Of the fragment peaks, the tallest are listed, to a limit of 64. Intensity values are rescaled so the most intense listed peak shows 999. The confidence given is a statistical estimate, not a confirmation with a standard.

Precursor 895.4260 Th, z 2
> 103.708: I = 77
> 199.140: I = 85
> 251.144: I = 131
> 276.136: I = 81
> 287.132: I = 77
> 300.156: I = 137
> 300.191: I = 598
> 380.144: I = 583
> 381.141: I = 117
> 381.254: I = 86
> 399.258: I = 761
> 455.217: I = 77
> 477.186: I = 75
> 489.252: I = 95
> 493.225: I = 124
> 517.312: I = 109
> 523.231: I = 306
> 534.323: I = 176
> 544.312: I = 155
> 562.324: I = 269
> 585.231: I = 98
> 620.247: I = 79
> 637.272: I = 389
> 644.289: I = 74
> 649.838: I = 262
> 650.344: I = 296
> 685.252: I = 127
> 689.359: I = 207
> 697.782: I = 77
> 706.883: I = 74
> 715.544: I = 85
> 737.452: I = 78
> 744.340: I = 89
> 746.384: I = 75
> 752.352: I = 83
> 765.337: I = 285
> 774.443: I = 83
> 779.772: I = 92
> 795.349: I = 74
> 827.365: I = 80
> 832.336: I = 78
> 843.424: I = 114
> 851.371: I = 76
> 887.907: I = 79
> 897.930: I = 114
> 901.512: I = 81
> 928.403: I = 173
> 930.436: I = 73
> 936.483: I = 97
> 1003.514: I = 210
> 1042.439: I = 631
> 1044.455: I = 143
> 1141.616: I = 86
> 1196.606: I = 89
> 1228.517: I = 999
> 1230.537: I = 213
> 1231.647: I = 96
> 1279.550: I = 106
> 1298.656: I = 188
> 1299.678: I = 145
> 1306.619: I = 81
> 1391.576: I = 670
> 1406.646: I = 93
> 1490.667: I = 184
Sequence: SIVVYWNYQNSTC[Carbamidomethyl]R
Posterior probability: 99%
Alternatives: -
Modifications: carbamidomethylation on C13
Calculated monoisotopic mass: 1788.8254 Da
Explained intensity: 49%
Protein match: Protease 1 (P15636)
Location: 273-286
Precursor neutral mass: 1788.837 Da
Fragment matches: 523.231 -> y4; 637.272 -> y5; 765.337 -> y6; 928.403 -> y7; 1042.439 -> y8; 1228.517 -> y9; 1391.576 -> y10; 1490.667 -> y11; 795.349 -> y12++; 300.191 -> b3; 399.258 -> b4; 562.324 -> b5; 620.247 -> y5-NH3; 381.254 -> b4-H2O; 544.312 -> b5-H2O

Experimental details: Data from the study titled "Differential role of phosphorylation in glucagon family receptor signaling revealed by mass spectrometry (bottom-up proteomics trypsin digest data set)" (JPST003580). The biological source of the sample is Homo sapiens. The sample: strain: FreeStyle 293-F; material: cells; treatment: vehicle (DMSO); time: 10 min. Proteins were digested with trypsin.